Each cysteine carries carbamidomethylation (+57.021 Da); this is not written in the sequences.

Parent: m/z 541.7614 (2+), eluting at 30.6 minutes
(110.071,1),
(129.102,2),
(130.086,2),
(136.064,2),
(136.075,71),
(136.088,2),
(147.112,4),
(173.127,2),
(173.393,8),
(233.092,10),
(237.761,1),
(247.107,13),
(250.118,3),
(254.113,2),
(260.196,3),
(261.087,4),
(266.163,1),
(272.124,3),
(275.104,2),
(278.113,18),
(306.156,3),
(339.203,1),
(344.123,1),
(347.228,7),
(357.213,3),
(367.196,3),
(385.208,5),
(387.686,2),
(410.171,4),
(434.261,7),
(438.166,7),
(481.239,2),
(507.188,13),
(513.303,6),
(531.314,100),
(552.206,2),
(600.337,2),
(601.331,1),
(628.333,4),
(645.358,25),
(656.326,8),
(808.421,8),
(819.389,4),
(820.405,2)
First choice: (pyro)-QYYNPSSLK (prob. 0.99)
PTMs: cyclisation to pyroglutamate on the N-terminus
Molecular formula: C50H71N11O16
Precursor error: +0.2 ppm
Explained intensity: 80%
Protein match: Uncharacterized protein (FEAC_25860, A0A0D8FRA9)
Location: 242-250
Observed mass: 1081.508 Da
Marked peaks: y1-H2O at 129.10, y1-NH3 at 130.09, immonium Y at 136.08, y1 at 147.11, a2 at 247.11, int. YN-CO at 250.12, int. PSS-H2O at 254.11, y2 at 260.20, y5++ at 266.16, int. PSS at 272.12, b2 at 275.10, int. YN at 278.11, y3 at 347.23, int. PSSL at 385.21, a3 at 410.17, y4 at 434.26, b3 at 438.17, y5-H2O at 513.30, y5 at 531.31, b4 at 552.21, y6-NH3 at 628.33, y6 at 645.36, y7 at 808.42

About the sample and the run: The sample was taken from Ferrimicrobium acidiphilum DSM 19497. Sample conditions: run type: fraction series; strain: DSM 19497; material: cells; fraction: basic reverse phase fraction 07. Digestion enzyme: trypsin. MS2 spectra: HCD, acquired on Orbitrap Fusion.